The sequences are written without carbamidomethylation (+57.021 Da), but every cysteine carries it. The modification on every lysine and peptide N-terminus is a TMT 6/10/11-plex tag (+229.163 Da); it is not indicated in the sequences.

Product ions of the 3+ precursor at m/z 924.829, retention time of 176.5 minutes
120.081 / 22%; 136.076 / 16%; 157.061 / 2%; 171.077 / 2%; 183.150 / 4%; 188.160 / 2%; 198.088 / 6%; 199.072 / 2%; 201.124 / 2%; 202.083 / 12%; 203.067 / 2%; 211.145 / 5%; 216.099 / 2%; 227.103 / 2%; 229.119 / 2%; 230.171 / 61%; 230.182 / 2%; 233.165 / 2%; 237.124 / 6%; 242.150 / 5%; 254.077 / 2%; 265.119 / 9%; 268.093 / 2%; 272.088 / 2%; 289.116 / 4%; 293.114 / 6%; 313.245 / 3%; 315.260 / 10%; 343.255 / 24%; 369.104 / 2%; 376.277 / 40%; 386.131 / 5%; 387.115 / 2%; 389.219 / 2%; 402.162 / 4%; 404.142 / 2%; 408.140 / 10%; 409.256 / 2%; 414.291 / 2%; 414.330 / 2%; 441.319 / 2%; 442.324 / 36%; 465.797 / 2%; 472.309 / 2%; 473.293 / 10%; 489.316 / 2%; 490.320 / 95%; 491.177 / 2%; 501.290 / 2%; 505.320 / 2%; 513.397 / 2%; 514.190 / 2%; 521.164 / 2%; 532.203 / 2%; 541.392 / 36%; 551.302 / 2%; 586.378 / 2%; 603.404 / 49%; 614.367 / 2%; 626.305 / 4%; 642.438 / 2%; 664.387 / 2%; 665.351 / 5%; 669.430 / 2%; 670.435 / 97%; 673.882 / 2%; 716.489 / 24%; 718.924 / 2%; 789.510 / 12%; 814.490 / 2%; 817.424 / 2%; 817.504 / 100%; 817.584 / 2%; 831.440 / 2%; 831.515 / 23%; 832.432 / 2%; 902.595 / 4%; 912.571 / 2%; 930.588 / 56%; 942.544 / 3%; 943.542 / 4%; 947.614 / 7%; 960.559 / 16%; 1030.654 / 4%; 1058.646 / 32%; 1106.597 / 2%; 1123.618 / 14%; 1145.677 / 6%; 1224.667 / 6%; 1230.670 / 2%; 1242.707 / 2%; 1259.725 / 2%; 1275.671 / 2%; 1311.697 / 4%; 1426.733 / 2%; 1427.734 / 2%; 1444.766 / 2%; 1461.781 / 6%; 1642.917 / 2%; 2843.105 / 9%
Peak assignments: immonium F 120.08, immonium Y 136.08, internal QS-H2O 198.09, internal VE-CO 201.12, internal SN 202.08, internal SD 203.07, internal QS 216.10, internal VE 229.12, whole tag 230.17, internal TY-CO 237.12, internal LQ 242.15, internal TY 265.12, internal SNS 289.12, internal YE 293.11, a1 315.26, b1 343.26, y1 376.28, internal FLQ 389.22, internal SNSD 404.14, internal YED 408.14, a2 414.33, b2 442.32, y2-H2O 472.31, y2-NH3 473.29, y2 490.32, a3 513.40, b3 541.39, y3-NH3 586.38, y3 603.40, a4 642.44, b4 670.44, y4 716.49, a5 789.51, y5-NH3 814.49, b5 817.50, y5 831.52, a6 902.60, b6-H2O 912.57, b6 930.59, y6-H2O 942.54, y6-H2O M+1 943.54, y6 960.56, a7 1030.65, b7 1058.65, y7-NH3 1106.60, y7 1123.62, b8 1145.68, y8 1224.67, b9-NH3 1242.71, b9 1259.73, y9 1311.70, y10 1426.73, y10 M+1 1427.73, b11-NH3 1444.77, b11 1461.78
Sequence: IVVEFLQSNSDSTYEDLINK
Probability: 99%
Other possibilities: nothing close
Modified residues: only the fixed ones
Elemental formula: C118[13C]8H200N26[15N]2O41
Bonds covered: 19 of 19
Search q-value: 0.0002
Organism: Homo sapiens
Measured neutral mass: 2771.465 Da

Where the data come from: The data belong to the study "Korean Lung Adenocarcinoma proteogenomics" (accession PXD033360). The sample originates from Homo sapiens. Experimental condition: material: lung tissue; clinical group: never-smoker lung adenocarcinoma without EGFR or ALK alteration; extract: tryptic peptides, high-pH reversed-phase fraction, global proteome; fraction: 9. The digesting enzyme was trypsin. Instrument used: Q Exactive. Fragmentation used: HCD.